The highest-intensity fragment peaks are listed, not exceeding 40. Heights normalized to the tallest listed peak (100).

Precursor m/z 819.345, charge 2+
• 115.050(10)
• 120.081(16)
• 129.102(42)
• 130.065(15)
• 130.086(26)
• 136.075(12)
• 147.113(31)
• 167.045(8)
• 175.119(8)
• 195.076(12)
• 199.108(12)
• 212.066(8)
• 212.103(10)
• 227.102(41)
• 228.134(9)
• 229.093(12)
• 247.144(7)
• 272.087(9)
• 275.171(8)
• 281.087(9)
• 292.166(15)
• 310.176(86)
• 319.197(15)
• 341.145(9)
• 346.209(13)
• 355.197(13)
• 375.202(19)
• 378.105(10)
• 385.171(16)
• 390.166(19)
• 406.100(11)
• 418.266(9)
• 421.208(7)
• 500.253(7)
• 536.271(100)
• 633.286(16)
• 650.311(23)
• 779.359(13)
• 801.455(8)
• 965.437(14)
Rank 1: GGNNDTNWENPEYK [99%]
Elemental formula: C69H96N20O27; Calculated monoisotopic mass: 1636.6754 Da; Protein match: Oligopeptide-binding protein oppA (oppA, A0A0B6AJB9); Protein positions: 468-481; Protein's organism: Priestia megaterium; Measured neutral mass: 1636.675 Da; Order not fixed by the main ion series: N4-N7, P11-E12
Marked peaks: 147.11 y1 +K, 310.18 y2 +Y, 536.27 y4 +PE, 650.31 y5 +N, 779.36 y6 +E, 965.44 y7 +W, 115.05 b2 +GG, 229.09 b3 +N, 129.10 y1-H2O, 130.09 y1-NH3, 292.17 y2-H2O, 421.21 y3-H2O, 633.29 y5-NH3, 212.07 b3-NH3, 199.11 internal PE-CO, 212.10 internal NP, 227.10 internal PE, 341.15 internal ENP, 390.17 internal PEY, 136.08 immonium Y

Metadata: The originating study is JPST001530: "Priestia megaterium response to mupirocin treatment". Organism of origin: Priestia megaterium NBRC 15308 = ATCC 14581. Digestion was done with trypsin. Note that the instrument was Q Exactive.